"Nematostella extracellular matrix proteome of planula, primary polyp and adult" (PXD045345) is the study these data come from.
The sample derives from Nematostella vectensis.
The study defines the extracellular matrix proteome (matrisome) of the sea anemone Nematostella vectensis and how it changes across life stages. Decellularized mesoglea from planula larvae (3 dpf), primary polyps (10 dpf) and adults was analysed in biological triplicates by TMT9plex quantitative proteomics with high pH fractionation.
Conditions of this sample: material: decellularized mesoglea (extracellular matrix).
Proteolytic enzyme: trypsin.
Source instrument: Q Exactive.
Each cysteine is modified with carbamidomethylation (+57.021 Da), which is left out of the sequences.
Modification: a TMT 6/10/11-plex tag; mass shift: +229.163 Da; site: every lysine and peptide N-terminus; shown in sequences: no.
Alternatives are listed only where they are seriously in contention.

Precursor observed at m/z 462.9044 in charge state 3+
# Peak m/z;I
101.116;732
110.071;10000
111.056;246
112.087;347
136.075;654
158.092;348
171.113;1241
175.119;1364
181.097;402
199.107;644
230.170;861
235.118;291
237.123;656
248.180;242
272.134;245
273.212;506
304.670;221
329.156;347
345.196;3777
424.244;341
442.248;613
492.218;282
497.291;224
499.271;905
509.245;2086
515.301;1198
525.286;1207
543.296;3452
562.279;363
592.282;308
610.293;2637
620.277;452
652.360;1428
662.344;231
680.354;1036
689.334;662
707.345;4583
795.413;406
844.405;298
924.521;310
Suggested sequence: DPTHPTYGNR 99%
Formula: C57[13C]4H92N17[15N]O19; Error: +1.7 ppm; Share of listed intensity explained: 88%; Cleavages seen: 7 of 9; Species: Nematostella vectensis; Observed mass: 1385.691 Da
Annotation: 110.071 -> imm(H), 112.087 -> imm(R-NH3), 136.075 -> imm(Y), 158.092 -> y1-NH3, 171.113 -> internal PT-CO, 175.119 -> y1, 181.097 -> internal PT-H2O, 199.107 -> internal PT, 230.170 -> intact tag, 235.118 -> internal HP, 272.134 -> y2-NH3, 329.156 -> y3-NH3, 345.196 -> b1, 442.248 -> b2, 492.218 -> y4-NH3, 509.245 -> y4, 515.301 -> a3, 525.286 -> b3-H2O, 543.296 -> b3, 592.282 -> y5-H2O, 610.293 -> y5, 652.360 -> a4, 662.344 -> b4-H2O, 680.354 -> b4, 689.334 -> y6-H2O, 707.345 -> y6, 844.405 -> y7